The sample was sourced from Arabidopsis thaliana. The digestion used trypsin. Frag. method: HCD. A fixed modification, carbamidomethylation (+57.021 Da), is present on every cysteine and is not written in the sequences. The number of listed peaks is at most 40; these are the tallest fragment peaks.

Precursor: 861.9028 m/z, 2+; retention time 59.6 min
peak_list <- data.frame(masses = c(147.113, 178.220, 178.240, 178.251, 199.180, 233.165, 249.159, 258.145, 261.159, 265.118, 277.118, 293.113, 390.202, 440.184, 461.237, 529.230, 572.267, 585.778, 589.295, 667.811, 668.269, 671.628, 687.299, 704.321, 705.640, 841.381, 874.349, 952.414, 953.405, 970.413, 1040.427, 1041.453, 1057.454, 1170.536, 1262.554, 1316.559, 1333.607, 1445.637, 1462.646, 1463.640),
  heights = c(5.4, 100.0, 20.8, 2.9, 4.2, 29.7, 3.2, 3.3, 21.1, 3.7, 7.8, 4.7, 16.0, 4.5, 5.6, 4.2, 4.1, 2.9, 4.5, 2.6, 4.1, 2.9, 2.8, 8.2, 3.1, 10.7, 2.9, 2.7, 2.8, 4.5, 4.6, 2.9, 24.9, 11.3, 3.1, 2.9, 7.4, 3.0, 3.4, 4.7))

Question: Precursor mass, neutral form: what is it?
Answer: That works out to 1721.791 Da: (m/z − 1.00728) × 2.

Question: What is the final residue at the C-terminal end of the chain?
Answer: The residue is lysine (K).

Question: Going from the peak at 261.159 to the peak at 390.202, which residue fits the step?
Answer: gap=129.043; residue=glutamate (E); residue mass=129.043

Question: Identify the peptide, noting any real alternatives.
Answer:
  LFEYLSEHDQANEK (0.99)

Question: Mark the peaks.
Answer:
- 147.113: y1
- 233.165: a2
- 258.145: y2-H2O
- 261.159: b2
- 265.118: int. EY-CO
- 277.118: int. FE
- 293.113: int. EY
- 390.202: b3
- 440.184: int. FEY
- 461.237: y4
- 529.230: y9^2
- 572.267: y5-NH3
- 585.778: y10^2
- 589.295: y5
- 687.299: y6-NH3
- 704.321: y6
- 841.381: y7
- 952.414: y8-H2O
- 1040.427: y9-NH3
- 1057.454: y9
- 1170.536: y10
- 1333.607: b11
- 1462.646: y12
- 1463.640: y12 M+1

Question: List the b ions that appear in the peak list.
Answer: b2, b3 and b11.

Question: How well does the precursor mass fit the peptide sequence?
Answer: The computed m/z is 861.9021; the error is therefore +0.8 ppm.